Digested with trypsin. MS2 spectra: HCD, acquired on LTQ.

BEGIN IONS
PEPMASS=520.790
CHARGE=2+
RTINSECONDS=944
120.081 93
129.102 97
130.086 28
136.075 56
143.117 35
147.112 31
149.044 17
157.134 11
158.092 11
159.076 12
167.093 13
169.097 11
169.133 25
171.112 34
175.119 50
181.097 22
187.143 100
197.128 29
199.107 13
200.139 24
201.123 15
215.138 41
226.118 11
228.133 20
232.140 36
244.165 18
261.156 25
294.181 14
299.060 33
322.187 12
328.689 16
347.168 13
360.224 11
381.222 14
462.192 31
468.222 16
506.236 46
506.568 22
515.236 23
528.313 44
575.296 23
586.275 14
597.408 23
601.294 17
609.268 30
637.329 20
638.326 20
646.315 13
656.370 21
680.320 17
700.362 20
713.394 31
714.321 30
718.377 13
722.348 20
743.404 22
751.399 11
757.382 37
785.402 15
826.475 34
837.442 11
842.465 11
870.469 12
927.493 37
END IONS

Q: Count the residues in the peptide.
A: It has 10 residues.

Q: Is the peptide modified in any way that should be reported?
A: Yes, this peptide carries carbamidomethylation on D5.

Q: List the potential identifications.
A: IGLGD(+57.02)PAVNK
Confidence: probable

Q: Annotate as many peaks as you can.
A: 129.102 -> y_1-H2O+, 130.086 -> y_1-NH3+, 143.117 -> a_2+, 147.112 -> y_1+, 171.112 -> b_2+, 261.156 -> y_2+, 360.224 -> y_3+, 528.313 -> y_5+, 700.362 -> y_6+, 757.382 -> y_7+, 870.469 -> y_8+, 927.493 -> y_9+

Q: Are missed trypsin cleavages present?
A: The peptide contains none.

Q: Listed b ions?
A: b2.

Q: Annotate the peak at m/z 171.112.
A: The peak at m/z 171.112 belongs to b_2+, i.e. the first 2 residues (IG), charge 1+.

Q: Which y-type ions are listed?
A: y1, y2, y3, y5, y6, y7, y8 and y9.